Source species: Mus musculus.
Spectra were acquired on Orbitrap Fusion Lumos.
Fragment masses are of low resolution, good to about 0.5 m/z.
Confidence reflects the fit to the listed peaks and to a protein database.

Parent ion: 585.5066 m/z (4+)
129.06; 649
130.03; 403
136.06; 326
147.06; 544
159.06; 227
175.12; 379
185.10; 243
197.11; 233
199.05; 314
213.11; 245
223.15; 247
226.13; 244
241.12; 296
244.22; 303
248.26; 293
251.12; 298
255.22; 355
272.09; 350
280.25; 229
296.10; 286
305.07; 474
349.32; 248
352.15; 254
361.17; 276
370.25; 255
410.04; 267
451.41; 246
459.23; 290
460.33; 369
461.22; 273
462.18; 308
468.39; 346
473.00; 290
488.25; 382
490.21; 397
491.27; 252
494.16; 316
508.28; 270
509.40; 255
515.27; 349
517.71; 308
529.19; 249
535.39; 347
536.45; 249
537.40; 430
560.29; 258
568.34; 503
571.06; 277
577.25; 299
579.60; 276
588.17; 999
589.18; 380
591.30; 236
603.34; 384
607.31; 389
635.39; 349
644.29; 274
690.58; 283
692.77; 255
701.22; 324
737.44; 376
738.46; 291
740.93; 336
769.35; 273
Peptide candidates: {"HS(+79.97)PGEITGPGGHFM(+15.99)TSDSSLTK": 0.98}
Elemental formula: C95H148N27O38PS
Monoisotopic mass: 2337.9937 Da
Mass error: +1.5 ppm
Matched intensity: 33%
Backbone bonds with an ion: 12 of 21
Protein's organism: Mus musculus
Residues the ladder does not order: H1-S2, P3-G4, H12-T15, S16-D17, S18-L20
Fragment matches: 129.06: y1-18, 147.06: y1, 248.26: y2, 305.07: b2, 361.17: y3 or b4-98, 459.23: b4, 462.18: y13^3, 490.21: b5-98, 535.39: y5, 588.17: b5, 589.18: b5+i, 635.39: y11^2, 692.77: y13^2, 701.22: b6, 737.44: y7, 740.93: y14^2, 769.35: y15^2